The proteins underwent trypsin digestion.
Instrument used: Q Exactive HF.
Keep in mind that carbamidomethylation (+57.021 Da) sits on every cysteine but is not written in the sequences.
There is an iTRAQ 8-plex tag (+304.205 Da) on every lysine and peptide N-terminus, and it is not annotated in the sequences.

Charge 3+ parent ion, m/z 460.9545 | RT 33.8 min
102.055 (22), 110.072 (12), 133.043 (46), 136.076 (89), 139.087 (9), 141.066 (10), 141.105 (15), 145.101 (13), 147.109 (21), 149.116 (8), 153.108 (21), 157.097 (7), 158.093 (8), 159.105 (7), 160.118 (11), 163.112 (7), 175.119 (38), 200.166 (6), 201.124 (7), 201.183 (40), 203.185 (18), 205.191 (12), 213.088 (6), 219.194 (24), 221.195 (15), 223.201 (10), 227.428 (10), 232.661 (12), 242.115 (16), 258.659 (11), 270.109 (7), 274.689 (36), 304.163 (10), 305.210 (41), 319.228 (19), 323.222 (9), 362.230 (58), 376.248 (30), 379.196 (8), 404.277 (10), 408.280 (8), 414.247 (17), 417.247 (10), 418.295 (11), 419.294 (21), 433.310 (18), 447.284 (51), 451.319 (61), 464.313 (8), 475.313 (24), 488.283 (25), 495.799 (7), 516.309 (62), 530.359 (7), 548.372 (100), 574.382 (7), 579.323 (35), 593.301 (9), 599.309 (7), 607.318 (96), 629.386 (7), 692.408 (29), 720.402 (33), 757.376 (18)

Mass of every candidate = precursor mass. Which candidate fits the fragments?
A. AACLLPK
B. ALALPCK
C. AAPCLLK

AACLLPK, listed as A. The number of matched b and y ions is 7 for A, 2 for B and 3 for C.

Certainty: 99%
Matched peaks:
451.319 → y1
548.372 → y2
274.689 → y2^2
376.248 → b1
447.284 → b2
607.318 → b3
720.402 → b4
433.310 → y1-18
530.359 → y2-18
419.294 → a2
579.323 → a3
692.408 → a4
133.043 → immonium C(cam)
305.210 → intact tag